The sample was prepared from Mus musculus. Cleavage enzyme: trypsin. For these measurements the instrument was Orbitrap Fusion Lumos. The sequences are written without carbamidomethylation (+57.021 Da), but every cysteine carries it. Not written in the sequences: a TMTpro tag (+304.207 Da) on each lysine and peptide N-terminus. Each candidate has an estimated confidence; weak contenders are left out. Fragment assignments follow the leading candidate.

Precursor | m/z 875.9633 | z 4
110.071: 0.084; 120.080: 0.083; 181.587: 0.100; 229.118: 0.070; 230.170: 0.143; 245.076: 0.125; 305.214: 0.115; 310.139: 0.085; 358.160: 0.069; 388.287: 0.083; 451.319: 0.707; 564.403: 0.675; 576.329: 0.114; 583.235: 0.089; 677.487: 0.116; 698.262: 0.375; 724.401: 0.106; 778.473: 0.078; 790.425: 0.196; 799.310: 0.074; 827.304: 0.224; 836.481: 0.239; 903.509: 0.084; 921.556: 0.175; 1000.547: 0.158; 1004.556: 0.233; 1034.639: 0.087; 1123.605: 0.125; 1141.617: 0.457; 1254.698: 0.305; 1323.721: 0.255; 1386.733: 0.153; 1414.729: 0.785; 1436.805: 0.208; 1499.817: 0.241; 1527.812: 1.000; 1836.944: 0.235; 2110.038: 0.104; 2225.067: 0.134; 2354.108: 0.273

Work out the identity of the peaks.
y(1) +K (451.32) | y(2) +L (564.40) | y(3) +I (677.49) | y(5) +DE (921.56) | y(6) +I (1034.64) | b(5) (790.43) | b(6) +I (903.51) | b(7) +T (1004.56) | b(8) +H (1141.62) | b(9) +I (1254.70) | b(10) +C (1414.73) | b(11) +L (1527.81) | b(14) +PPD (1836.94) | b(17) +SGE (2110.04) | b(18) +D (2225.07) | b(19) +E (2354.11) | b(8)-H2O (1123.61) | a(10) (1386.73) | a(11) (1499.82) | internal LD (229.12) | internal ED (245.08) | internal PPD (310.14) | internal DEI (358.16) | internal PPDSGE (583.24) | imm H (110.07) | cleaved tag (305.21)

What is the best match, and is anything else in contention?
EAGLDITHICLPPDSGEDEIIDEILK [99%]